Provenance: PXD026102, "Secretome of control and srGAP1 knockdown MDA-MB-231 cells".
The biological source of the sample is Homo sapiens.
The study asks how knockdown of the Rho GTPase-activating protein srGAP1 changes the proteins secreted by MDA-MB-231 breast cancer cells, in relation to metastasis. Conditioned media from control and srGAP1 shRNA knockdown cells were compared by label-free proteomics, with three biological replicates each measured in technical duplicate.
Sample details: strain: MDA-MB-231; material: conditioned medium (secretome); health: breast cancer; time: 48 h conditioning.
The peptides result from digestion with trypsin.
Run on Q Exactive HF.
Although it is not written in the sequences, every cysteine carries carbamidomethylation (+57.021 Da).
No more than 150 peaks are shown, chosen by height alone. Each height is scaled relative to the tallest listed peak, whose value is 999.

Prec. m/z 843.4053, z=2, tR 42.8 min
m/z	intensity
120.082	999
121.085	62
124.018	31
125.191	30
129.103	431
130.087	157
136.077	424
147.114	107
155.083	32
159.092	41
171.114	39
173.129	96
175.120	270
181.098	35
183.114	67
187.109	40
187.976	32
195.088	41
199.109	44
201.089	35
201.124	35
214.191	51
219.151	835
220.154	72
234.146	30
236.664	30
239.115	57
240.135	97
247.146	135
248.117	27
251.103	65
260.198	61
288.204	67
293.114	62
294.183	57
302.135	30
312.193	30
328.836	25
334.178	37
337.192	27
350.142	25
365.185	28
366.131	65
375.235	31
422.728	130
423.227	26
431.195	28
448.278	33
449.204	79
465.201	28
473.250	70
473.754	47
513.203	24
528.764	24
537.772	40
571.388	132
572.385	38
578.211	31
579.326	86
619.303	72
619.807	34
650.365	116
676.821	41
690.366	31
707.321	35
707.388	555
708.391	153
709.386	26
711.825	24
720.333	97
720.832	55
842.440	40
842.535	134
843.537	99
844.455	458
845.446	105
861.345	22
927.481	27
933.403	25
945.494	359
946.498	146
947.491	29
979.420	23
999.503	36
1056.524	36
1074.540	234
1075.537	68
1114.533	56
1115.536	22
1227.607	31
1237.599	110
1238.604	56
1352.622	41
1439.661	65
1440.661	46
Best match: FVSDYETHGAGFSIR
Probability correct: 99%
Precursor mass error: +6.8 ppm | Matched intensity: 68% | Cleavages seen: 12 of 14 | From protein: Neuropilin-1 (NRP1, O14786) | Observed mass: 1684.796 Da | Residues the ladder does not order: F1-V2, G11-F12
Peak labels:
Imm-F: 120.082
Imm-F isotope: 121.085
Imm-Y: 136.077
SI-CO internal: 173.129
y1+: 175.120
SI-H2O internal: 183.114
VS internal: 187.109
HG internal: 195.088
SI internal: 201.124
a2+: 219.151
a2+ isotope: 220.154
TH internal: 239.115
b2+: 247.146
y2+: 288.204
YE internal: 293.114
VSD internal: 302.135
b3+: 334.178
SDY internal: 366.131
y3+: 375.235
y8++: 422.728
y8++ isotope: 423.227
b4-H2O+: 431.195
b4+: 449.204
VSDY internal: 465.201
y9++: 473.250
y9++ isotope: 473.754
y10-H2O++: 528.764
y10++: 537.772
y5+: 579.326
y11++: 619.303
y11++ isotope: 619.807
y6+: 650.365
y12++: 676.821
y7-NH3+: 690.366
y7+: 707.388
y7+ isotope: 708.391
y13-NH3++: 711.825
y13++: 720.333
y13++ isotope: 720.832
y9-H2O+: 927.481
y9+: 945.494
y9+ isotope: 946.498
b8+: 979.420
y10-H2O+: 1056.524
y10+: 1074.540
y10+ isotope: 1075.537
y11+: 1237.599
y11+ isotope: 1238.604
y12+: 1352.622
y13+: 1439.661
y13+ isotope: 1440.661